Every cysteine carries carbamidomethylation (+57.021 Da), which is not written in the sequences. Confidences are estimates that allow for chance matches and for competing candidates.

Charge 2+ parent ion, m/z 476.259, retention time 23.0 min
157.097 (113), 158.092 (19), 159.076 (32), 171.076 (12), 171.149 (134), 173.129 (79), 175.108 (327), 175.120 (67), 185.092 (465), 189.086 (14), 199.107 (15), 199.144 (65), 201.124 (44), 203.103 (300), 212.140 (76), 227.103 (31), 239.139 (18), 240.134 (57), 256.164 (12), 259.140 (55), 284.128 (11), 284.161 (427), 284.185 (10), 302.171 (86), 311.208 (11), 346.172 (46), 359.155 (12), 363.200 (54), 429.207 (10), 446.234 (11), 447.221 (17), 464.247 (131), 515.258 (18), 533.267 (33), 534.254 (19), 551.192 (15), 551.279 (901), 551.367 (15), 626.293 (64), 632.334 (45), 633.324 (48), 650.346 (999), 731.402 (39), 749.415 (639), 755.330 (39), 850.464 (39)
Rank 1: TTVVSTSTR [secure, 99%]
Chemical formula: C38H70N12O16
Specificity: one end was not made by the enzyme
Fragment annotation:
158.092  y1-NH3
171.076  int ST-H2O
171.149  int VV-CO
173.129  int TV-CO
175.108  a2
175.120  y1
185.092  b2-H2O
189.086  int ST
199.144  int VV
201.124  int TV
203.103  b2
259.140  y2-NH3
284.161  b3-H2O
302.171  b3
346.172  y3-NH3
363.200  y3
446.234  y4-H2O
447.221  y4-NH3
464.247  y4
533.267  y5-H2O
534.254  y5-NH3
551.279  y5
632.334  y6-H2O
633.324  y6-NH3
650.346  y6
731.402  y7-H2O
749.415  y7
850.464  y8

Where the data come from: The protease here was trypsin. Instrument and fragmentation method: Q Exactive, HCD.